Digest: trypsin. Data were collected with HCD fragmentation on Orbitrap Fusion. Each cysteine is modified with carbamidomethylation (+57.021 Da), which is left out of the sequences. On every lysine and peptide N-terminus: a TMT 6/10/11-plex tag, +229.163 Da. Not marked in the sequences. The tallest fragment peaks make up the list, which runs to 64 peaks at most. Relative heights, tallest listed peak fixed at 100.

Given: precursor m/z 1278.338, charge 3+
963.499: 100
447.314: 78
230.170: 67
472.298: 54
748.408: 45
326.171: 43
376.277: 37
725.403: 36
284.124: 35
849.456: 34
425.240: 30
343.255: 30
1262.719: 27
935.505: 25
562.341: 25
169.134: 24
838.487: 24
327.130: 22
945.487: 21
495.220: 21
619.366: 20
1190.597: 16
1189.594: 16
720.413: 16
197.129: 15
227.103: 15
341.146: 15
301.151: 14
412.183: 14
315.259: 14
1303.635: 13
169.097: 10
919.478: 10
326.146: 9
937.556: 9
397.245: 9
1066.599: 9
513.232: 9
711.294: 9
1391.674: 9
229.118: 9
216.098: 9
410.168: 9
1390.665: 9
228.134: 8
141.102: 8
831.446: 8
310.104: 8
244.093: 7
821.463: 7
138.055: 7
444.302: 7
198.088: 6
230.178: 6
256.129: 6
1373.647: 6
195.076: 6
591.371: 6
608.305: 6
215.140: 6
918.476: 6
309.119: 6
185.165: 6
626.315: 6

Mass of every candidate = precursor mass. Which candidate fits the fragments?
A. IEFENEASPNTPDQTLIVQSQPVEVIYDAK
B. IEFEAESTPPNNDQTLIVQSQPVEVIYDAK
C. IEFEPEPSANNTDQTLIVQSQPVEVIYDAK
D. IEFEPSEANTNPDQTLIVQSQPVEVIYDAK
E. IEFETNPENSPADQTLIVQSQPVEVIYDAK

It's E: IEFETNPENSPADQTLIVQSQPVEVIYDAK. Matches among the b and y ions: 12 for A, 12 for B, 12 for C, 12 for D and 17 for E.

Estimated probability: 99%
Ions assigned: 141.10 [int PA-CO] | 169.10 [int PA] | 169.13 [int PV-CO] | 197.13 [int PV] | 198.09 [int TN-H2O] | 215.14 [int TL] | 216.10 [int TN] | 227.10 [int PE] | 228.13 [int VQ] | 229.12 [int VE] | 230.17 [intact tag] | 244.09 [int EN] | 256.13 [int SPA] | 284.12 [int PAD] | 315.26 [a1] | 326.17 [int PVE] | 341.15 [int NPE] | 343.26 [b1] | 376.28 [y1] | 412.18 [int PADQ] | 425.24 [int PVEV] | 444.30 [a2] | 447.31 [y2] | 472.30 [b2] | 513.23 [int PADQT] | 562.34 [y3] | 591.37 [a3] | 619.37 [b3] | 626.32 [int PADQTL] | 720.41 [a4] | 725.40 [y4] | 748.41 [b4] | 821.46 [y5-NH3] | 831.45 [b5-H2O] | 838.49 [y5] | 849.46 [b5] | 935.51 [a6] | 937.56 [y6] | 945.49 [b6-H2O] | 963.50 [b6] | 1066.60 [y7] | 1189.59 [b8] | 1190.60 [b8 13C] | 1262.72 [y9] | 1303.64 [b9] | 1373.65 [b10-NH3] | 1390.67 [b10] | 1391.67 [b10 13C]